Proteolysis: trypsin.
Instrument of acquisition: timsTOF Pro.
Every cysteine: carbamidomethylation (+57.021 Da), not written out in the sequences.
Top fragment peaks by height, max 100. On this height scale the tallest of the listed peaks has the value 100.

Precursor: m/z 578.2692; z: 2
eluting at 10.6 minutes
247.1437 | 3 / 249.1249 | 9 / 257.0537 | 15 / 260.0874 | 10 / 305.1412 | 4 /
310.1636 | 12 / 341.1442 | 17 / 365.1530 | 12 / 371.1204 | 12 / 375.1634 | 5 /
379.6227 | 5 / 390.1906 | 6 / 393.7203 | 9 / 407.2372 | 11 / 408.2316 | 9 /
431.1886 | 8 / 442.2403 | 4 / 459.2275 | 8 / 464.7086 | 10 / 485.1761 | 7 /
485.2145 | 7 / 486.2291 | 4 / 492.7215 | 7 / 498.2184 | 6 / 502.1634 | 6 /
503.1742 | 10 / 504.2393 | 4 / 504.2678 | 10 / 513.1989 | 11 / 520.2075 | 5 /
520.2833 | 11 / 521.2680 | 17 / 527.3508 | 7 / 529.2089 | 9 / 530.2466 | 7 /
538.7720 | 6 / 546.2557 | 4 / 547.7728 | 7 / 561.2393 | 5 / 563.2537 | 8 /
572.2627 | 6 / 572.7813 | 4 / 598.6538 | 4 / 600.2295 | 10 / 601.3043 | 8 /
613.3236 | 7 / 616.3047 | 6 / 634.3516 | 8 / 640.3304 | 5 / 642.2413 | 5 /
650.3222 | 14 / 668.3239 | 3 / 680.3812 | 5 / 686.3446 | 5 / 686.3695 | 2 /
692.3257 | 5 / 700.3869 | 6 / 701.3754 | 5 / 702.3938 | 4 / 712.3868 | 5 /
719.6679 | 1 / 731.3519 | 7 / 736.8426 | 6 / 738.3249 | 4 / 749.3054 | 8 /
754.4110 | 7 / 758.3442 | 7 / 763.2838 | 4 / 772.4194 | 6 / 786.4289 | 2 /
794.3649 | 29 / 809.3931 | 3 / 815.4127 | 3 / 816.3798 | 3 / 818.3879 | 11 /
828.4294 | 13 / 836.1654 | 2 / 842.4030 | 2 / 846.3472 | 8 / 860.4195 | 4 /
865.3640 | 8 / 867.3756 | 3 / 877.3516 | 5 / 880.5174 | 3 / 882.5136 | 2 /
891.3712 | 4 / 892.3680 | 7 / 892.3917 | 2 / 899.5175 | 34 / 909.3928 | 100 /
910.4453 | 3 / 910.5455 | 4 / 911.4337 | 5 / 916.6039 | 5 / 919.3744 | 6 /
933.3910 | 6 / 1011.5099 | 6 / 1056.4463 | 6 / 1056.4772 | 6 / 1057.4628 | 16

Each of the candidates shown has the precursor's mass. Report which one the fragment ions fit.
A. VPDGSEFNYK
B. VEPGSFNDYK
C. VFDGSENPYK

C fits best.

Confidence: 99%
Annotation: 521.2680 [y4]; 650.3222 [y5 +E]; 794.3649 [y7 +GS]; 909.3928 [y8 +D]; 1056.4772 [y9 +F]; 247.1437 [b2 +VF]; 749.3054 [b7]; 846.3472 [b8 +P]; 504.2393 [y4-NH3]; 891.3712 [y8-H2O]; 892.3680 [y8-NH3]; 260.0874 [int(DGS)]; 341.1442 [int(ENP)]; 375.1634 [int(NPY)]